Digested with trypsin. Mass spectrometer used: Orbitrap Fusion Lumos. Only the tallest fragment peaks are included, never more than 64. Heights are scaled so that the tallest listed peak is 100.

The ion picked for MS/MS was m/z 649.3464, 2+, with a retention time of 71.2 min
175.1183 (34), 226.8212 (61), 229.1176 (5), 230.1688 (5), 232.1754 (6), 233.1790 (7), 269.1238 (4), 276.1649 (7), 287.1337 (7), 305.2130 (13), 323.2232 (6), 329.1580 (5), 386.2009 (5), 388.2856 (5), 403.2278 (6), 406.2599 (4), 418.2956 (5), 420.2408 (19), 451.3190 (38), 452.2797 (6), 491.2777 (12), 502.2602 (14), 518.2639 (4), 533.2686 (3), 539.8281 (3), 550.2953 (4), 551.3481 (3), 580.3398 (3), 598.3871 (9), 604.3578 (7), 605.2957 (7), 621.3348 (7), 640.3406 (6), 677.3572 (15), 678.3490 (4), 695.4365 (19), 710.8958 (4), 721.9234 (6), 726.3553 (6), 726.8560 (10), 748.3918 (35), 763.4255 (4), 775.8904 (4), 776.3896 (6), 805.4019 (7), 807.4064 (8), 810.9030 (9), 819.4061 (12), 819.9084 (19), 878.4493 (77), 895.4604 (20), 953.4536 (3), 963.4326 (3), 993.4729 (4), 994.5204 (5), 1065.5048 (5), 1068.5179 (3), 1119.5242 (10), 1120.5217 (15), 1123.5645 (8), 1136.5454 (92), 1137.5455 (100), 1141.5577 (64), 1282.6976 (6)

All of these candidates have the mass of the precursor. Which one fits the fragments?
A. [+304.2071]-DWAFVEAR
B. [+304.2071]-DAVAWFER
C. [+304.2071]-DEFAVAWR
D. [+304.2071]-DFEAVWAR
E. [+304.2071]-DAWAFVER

Select E ([+304.2071]-DAWAFVER). How many b and y ions does each candidate match? 6 for A, 7 for B, 4 for C, 4 for D and 13 for E.

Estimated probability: 99%
Peak annotations: 878.4493 is y(7), 748.3918 is b(4), 175.1183 is y(1), 895.4604 is b(5), 420.2408 is b(1), 677.3572 is b(3), 305.2130 is intact tag, 491.2777 is b(2), 1123.5645 is b(7), 807.4064 is y(6), 287.1337 is y(2)-NH3, 621.3348 is y(5), 640.3406 is parent-H2O++, 403.2278 is y(3), 329.1580 is int(AWA), 386.2009 is y(3)-NH3, 994.5204 is b(6), 550.2953 is y(4), 533.2686 is y(4)-NH3